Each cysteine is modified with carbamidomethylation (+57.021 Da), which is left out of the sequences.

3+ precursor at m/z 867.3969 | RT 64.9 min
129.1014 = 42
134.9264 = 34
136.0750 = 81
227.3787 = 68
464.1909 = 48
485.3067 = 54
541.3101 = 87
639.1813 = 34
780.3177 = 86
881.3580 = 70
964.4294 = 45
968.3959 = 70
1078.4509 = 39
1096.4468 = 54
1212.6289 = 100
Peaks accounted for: 464.1909 [y3 +ECR]; 780.3177 [y6 +GMQ]; 881.3580 [y7 +T]; 968.3959 [y8 +S]; 1096.4468 [y9 +Q]; 541.3101 [b5]; 1212.6289 [b12]; 1078.4509 [y9-H2O]; 136.0750 [imm. Y]
Suggested sequence: VRDGLPLSASTDYEQSTGMQECR
Confidence: 0.90
Modifications: only the fixed ones; Chemical formula: C105H170N32O41S2; Share of listed intensity explained: 70%; Cleavages seen: 7 of 22; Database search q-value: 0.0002; From protein: Vesicle-trafficking protein SEC22a (SEC22A, Q96IW7); Species: Homo sapiens; Residues the ladder does not order: V1-L5, P6-D12, Y13-E14, G18-Q20, E21-R23

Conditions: The sample was taken from Homo sapiens. Sample details: strain: ARPE-19; material: late endosomes; genotype: wild type. The peptides come from proteins digested with trypsin. The mass spectrometer used for acquisition was Q Exactive HF.